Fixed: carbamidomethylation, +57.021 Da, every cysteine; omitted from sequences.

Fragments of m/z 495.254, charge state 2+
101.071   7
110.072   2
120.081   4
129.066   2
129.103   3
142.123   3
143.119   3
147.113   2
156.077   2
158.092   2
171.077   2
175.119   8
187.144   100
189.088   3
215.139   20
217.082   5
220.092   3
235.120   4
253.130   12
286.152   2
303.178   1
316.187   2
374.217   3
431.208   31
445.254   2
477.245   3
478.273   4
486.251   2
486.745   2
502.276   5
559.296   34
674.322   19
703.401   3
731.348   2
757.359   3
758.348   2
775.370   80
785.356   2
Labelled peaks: {"y1": 175.119, "y2": 303.178, "y3": 374.217, "y4": 445.254, "y5": 502.276, "y6": 559.296, "y7": 674.322, "y8": 775.370, "b2": 215.139, "b3": 316.187, "y1-17": 158.092, "y2-17": 286.152, "y8-18": 757.359, "y8-17": 758.348, "a2": 187.144, "precursor-18^2": 486.251, "precursor-17^2": 486.745, "internal-GA": 129.066, "internal-TD-28": 189.088, "internal-TD": 217.082, "imm(Q)": 101.071}
Best candidate: TITDGGAAQR
Estimated confidence: 99%
Other contenders: -
Molecular formula: C39H68N14O16
Calculated monoisotopic mass: 988.4938 Da
Bond coverage: 8 of 9
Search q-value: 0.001
Neutral mass: 988.493 Da
Order not fixed by the main ion series: T1-I2

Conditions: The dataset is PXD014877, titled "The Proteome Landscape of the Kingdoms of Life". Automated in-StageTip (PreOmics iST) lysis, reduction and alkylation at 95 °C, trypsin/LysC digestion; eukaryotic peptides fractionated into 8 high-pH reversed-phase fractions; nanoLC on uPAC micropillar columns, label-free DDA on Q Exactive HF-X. Conditions of this sample: organism: Gallus gallus; fraction: high-pH fraction 7. Proteins were cut into peptides with trypsin. Peptide fragmentation: HCD.